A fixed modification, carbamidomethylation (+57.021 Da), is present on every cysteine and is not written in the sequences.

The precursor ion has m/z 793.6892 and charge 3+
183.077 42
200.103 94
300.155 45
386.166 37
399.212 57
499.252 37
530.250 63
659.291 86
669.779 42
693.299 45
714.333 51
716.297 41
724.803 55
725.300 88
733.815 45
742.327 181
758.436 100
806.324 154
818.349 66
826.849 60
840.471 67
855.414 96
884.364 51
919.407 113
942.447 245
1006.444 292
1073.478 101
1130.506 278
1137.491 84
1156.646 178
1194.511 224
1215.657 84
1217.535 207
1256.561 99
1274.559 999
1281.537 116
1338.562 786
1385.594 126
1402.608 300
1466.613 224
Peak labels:
- 399.212: y3 +SHR
- 530.250: y4 +M
- 659.291: y5 +E
- 806.324: y6 +M[+15.9949]
- 919.407: y7 +I
- 1006.444: y8 +S
- 1137.491: y9 +M
- 1194.511: y10 +G
- 1281.537: y11 +S
- 1338.562: y12 +G
- 669.779: y12^2
- 1466.613: y13 +Q
- 733.815: y13^2
- 826.849: y14^2 +W
- 884.364: y15^2 +D
- 200.103: b2 +AQ
- 386.166: b4 +AD
- 499.252: b5 +L
- 742.327: y6-64
- 855.414: y7-64
- 942.447: y8-64
- 1130.506: y10-64
- 1217.535: y11-64
- 1274.559: y12-64
- 724.803: y13-18^2
- 725.300: y13-17^2
- 818.349: y14-17^2
- 183.077: b2-17
- 300.155: internal-ADL
Candidate peptides:
1. AQADLIDWQGSGMSIM[+15.9949]EMSHR: high, 99%
Theoretical neutral mass: 2378.0453 Da; Precursor error: +0.2 ppm; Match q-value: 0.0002

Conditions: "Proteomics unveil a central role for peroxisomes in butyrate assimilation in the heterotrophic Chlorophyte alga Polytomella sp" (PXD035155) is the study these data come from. Sample from Polytomella sp. SAG 198.80. Experimental condition: strain: SAG 198.80; material: cells; medium: HBP medium with butyrate (1 gC/L); time: exponential growth phase. Protease: trypsin. The instrument in this experiment was Q Exactive HF.